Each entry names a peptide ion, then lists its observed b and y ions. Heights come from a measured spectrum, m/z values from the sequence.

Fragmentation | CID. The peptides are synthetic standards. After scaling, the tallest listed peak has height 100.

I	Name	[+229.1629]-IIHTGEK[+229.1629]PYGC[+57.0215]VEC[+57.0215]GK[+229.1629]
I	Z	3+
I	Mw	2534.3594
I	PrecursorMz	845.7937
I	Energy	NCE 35
| Ion m/z | Intensity [%] | assignment |
| ---: | ---: | ---: |
| 343.254 | 30.5 | b1 |
| 376.276 | 10.2 | y1 |
| 433.297 | 6.8 | y2 |
| 456.338 | 32.2 | b2 |
| 593.328 | 49.1 | y3 |
| 601.281 | 3.4 | y8²⁺ |
| 619.387 | 59.3 | b7²⁺ |
| 649.807 | 5.1 | y9²⁺ |
| 667.913 | 6.8 | b8²⁺ |
| 694.445 | 16.9 | b4 |
| 722.370 | 22.0 | y4 |
| 749.445 | 25.4 | b9²⁺ |
| 751.466 | 10.2 | b5 |
| 777.956 | 15.3 | b10²⁺ |
| 821.439 | 16.9 | y5 |
| 828.436 | 74.6 | y10²⁺ |
| 857.971 | 11.9 | b11²⁺ |
| 880.509 | 20.3 | b6 |
| 892.957 | 5.1 | y11²⁺ |
| 907.505 | 15.3 | b12²⁺ |
| 921.468 | 54.2 | y12²⁺ |
| 972.027 | 100.0 | b13²⁺ |
| 981.469 | 10.2 | y6 |
| 1038.491 | 27.1 | y7 |
| 1040.521 | 79.6 | y14²⁺ |
| 1052.042 | 5.1 | b14²⁺ |
| 1080.553 | 11.9 | b15²⁺ |
| 1097.063 | 88.1 | y15²⁺ |
| 1201.554 | 6.8 | y8 |
| 1237.767 | 13.6 | b7 |
| 1298.607 | 42.4 | y9 |
| 1497.883 | 1.7 | b9 |
| 1714.935 | 1.7 | b11 |
| 1841.929 | 1.7 | y12 |

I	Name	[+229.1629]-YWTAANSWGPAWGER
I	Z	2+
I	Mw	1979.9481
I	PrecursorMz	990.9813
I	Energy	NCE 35
| Ion m/z | Intensity [%] | assignment |
| ---: | ---: | ---: |
| 361.183 | 10.0 | y3 |
| 393.234 | 77.0 | b1 |
| 523.246 | 2.0 | y9²⁺ |
| 547.262 | 16.0 | y4 |
| 579.313 | 59.0 | b2 |
| 580.268 | 13.0 | y10²⁺ |
| 615.786 | 4.0 | y11²⁺ |
| 618.299 | 8.0 | y5 |
| 651.305 | 1.0 | y12²⁺ |
| 680.361 | 67.0 | b3 |
| 715.352 | 43.0 | y6 |
| 751.398 | 72.0 | b4 |
| 772.374 | 91.0 | y7 |
| 794.868 | 6.0 | y14²⁺ |
| 822.435 | 66.0 | b5 |
| 936.478 | 67.0 | b6 |
| 958.453 | 56.0 | y8 |
| 1023.510 | 46.0 | b7 |
| 1045.485 | 59.0 | y9 |
| 1159.528 | 70.0 | y10 |
| 1209.589 | 29.0 | b8 |
| 1230.565 | 90.0 | y11 |
| 1266.610 | 45.0 | b9 |
| 1301.602 | 94.0 | y12 |
| 1363.663 | 3.0 | b10 |
| 1402.650 | 100.0 | y13 |
| 1434.700 | 23.0 | b11 |
| 1588.729 | 90.0 | y14 |
| 1620.780 | 12.0 | b12 |
| 1677.801 | 2.0 | b13 |
| 1806.844 | 22.0 | b14 |

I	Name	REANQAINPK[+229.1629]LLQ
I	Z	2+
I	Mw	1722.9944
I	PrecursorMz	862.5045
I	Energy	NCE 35
| Ion m/z | Intensity [%] | assignment |
| ---: | ---: | ---: |
| 260.160 | 1.0 | y2 |
| 357.188 | 31.0 | b3 |
| 392.209 | 1.0 | b7²⁺ |
| 449.230 | 3.0 | b8²⁺ |
| 471.231 | 12.0 | b4 |
| 527.845 | 10.0 | y7²⁺ |
| 563.363 | 3.0 | y8²⁺ |
| 627.393 | 11.0 | y9²⁺ |
| 670.327 | 3.0 | b6 |
| 676.386 | 14.0 | b10²⁺ |
| 684.414 | 100.0 | y10²⁺ |
| 719.933 | 3.0 | y11²⁺ |
| 730.502 | 2.0 | y4 |
| 732.928 | 29.0 | b11²⁺ |
| 783.411 | 29.0 | b7 |
| 784.454 | 4.0 | y12²⁺ |
| 789.470 | 12.0 | b12²⁺ |
| 827.555 | 2.0 | y5 |
| 897.454 | 2.0 | b8 |
| 1125.719 | 1.0 | y8 |
| 1253.778 | 48.0 | y9 |
| 1351.764 | 4.0 | b10 |
| 1367.821 | 72.0 | y10 |
| 1567.901 | 8.0 | y12 |

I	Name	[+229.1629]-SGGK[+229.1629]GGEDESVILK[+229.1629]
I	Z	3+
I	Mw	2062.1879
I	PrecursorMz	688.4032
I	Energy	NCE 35
| Ion m/z | Intensity [%] | assignment |
| ---: | ---: | ---: |
| 317.202 | 3.0 | b1 |
| 376.276 | 16.0 | y1 |
| 394.776 | 3.0 | y5²⁺ |
| 423.266 | 1.0 | b5²⁺ |
| 431.245 | 2.0 | b3 |
| 451.777 | 1.0 | b6²⁺ |
| 489.360 | 21.0 | y2 |
| 516.811 | 15.0 | y7²⁺ |
| 573.811 | 100.0 | b8²⁺ |
| 581.332 | 2.0 | y8²⁺ |
| 602.444 | 24.0 | y3 |
| 609.843 | 1.0 | y9²⁺ |
| 638.353 | 23.0 | y10²⁺ |
| 681.849 | 30.0 | b10²⁺ |
| 701.512 | 8.0 | y4 |
| 731.383 | 39.0 | b11²⁺ |
| 787.925 | 22.0 | b12²⁺ |
| 788.544 | 28.0 | y5 |
| 816.982 | 2.0 | y11²⁺ |
| 844.467 | 16.0 | b13²⁺ |
| 845.525 | 6.0 | b5 |
| 874.004 | 14.0 | y13²⁺ |
| 917.587 | 54.0 | y6 |
| 1031.589 | 3.0 | b7 |
| 1032.614 | 5.0 | y7 |
| 1146.615 | 2.0 | b8 |
| 1218.678 | 1.0 | y9 |
| 1275.699 | 3.0 | y10 |

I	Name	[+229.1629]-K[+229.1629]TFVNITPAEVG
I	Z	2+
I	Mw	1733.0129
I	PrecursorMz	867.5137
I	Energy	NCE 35
| Ion m/z | Intensity [%] | assignment |
| ---: | ---: | ---: |
| 472.240 | 12.0 | y5 |
| 573.288 | 11.0 | y6 |
| 581.373 | 17.0 | b6²⁺ |
| 587.428 | 4.0 | b1 |
| 631.897 | 27.0 | b7²⁺ |
| 680.424 | 8.0 | b8²⁺ |
| 686.372 | 3.0 | y7 |
| 688.476 | 3.0 | b2 |
| 715.942 | 12.0 | b9²⁺ |
| 780.464 | 100.0 | b10²⁺ |
| 800.415 | 4.0 | y8 |
| 829.998 | 85.0 | b11²⁺ |
| 835.544 | 32.0 | b3 |
| 934.613 | 7.0 | b4 |
| 1048.656 | 5.0 | b5 |
| 1161.740 | 12.0 | b6 |
| 1262.787 | 34.0 | b7 |
| 1430.877 | 1.0 | b9 |

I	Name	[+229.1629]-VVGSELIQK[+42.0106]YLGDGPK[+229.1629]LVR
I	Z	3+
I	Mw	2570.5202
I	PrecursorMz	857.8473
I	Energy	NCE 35
| Ion m/z | Intensity [%] | assignment |
| ---: | ---: | ---: |
| 329.239 | 5.0 | b1 |
| 428.307 | 1.0 | b2 |
| 449.805 | 100.0 | y6²⁺ |
| 485.328 | 1.0 | b3 |
| 507.319 | 1.0 | y7²⁺ |
| 535.830 | 2.0 | y8²⁺ |
| 572.361 | 1.0 | b4 |
| 592.372 | 2.0 | y9²⁺ |
| 613.371 | 17.0 | b9²⁺ |
| 673.903 | 5.0 | y10²⁺ |
| 701.403 | 8.0 | b5 |
| 744.529 | 4.0 | y4 |
| 758.956 | 4.0 | y11²⁺ |
| 814.487 | 13.0 | b6 |
| 822.985 | 2.0 | y12²⁺ |
| 837.469 | 1.0 | b13²⁺ |
| 841.582 | 3.0 | y5 |
| 879.527 | 3.0 | y13²⁺ |
| 898.604 | 17.0 | y6 |
| 927.571 | 9.0 | b7 |
| 936.069 | 5.0 | y14²⁺ |
| 1000.591 | 1.0 | y15²⁺ |
| 1013.630 | 2.0 | y7 |
| 1044.107 | 3.0 | y16²⁺ |
| 1055.630 | 6.0 | b8 |
| 1070.652 | 12.0 | y8 |
| 1072.617 | 15.0 | y17²⁺ |
| 1093.135 | 5.0 | b16²⁺ |
| 1122.152 | 14.0 | y18²⁺ |
| 1149.677 | 3.0 | b17²⁺ |
| 1183.736 | 6.0 | y9 |
| 1199.212 | 8.0 | b18²⁺ |
| 1225.735 | 5.0 | b9 |
| 1346.799 | 4.0 | y10 |
| 1388.799 | 1.0 | b10 |
| 1501.883 | 3.0 | b11 |
| 1516.905 | 2.0 | y11 |
| 1673.931 | 23.0 | b13 |

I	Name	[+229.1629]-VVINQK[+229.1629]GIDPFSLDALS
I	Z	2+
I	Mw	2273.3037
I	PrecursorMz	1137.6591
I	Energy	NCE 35
| Ion m/z | Intensity [%] | assignment |
| ---: | ---: | ---: |
| 329.239 | 1.0 | b1 |
| 428.307 | 4.0 | b2 |
| 541.391 | 4.0 | b3 |
| 655.434 | 5.0 | b4 |
| 713.445 | 100.0 | b9²⁺ |
| 746.416 | 2.0 | y12²⁺ |
| 783.493 | 4.0 | b5 |
| 835.506 | 5.0 | b11²⁺ |
| 849.435 | 13.0 | y8 |
| 879.022 | 3.0 | b12²⁺ |
| 935.564 | 9.0 | b13²⁺ |
| 993.077 | 83.0 | b14²⁺ |
| 1028.596 | 62.0 | b15²⁺ |
| 1077.546 | 2.0 | y10 |
| 1085.138 | 55.0 | b16²⁺ |
| 1140.750 | 2.0 | b6 |
| 1197.772 | 3.0 | b7 |
| 1310.856 | 11.0 | b8 |
| 1425.883 | 53.0 | b9 |
| 1491.826 | 2.0 | y12 |
| 1670.004 | 1.0 | b11 |
| 1733.927 | 2.0 | y14 |
| 1847.011 | 1.0 | y15 |
| 1946.080 | 1.0 | y16 |

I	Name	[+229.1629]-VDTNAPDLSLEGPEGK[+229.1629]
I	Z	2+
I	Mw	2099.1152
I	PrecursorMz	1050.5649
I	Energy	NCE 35
| Ion m/z | Intensity [%] | assignment |
| ---: | ---: | ---: |
| 376.276 | 1.0 | y1 |
| 444.266 | 2.0 | b2 |
| 562.340 | 3.0 | y3 |
| 716.414 | 86.0 | y5 |
| 730.393 | 56.0 | b5 |
| 827.446 | 17.0 | b6 |
| 845.457 | 24.0 | y6 |
| 942.473 | 83.0 | b7 |
| 958.541 | 19.0 | y7 |
| 1045.573 | 2.0 | y8 |
| 1055.557 | 17.0 | b8 |
| 1142.589 | 17.0 | b9 |
| 1158.657 | 92.0 | y9 |
| 1255.673 | 14.0 | b10 |
| 1273.684 | 7.0 | y10 |
| 1370.736 | 100.0 | y11 |
| 1384.716 | 53.0 | b11 |
| 1441.774 | 32.0 | y12 |
| 1538.790 | 2.0 | b13 |
| 1555.817 | 9.0 | y13 |
| 1656.864 | 28.0 | y14 |
| 1667.833 | 14.0 | b14 |
| 1724.854 | 4.0 | b15 |
| 1771.891 | 12.0 | y15 |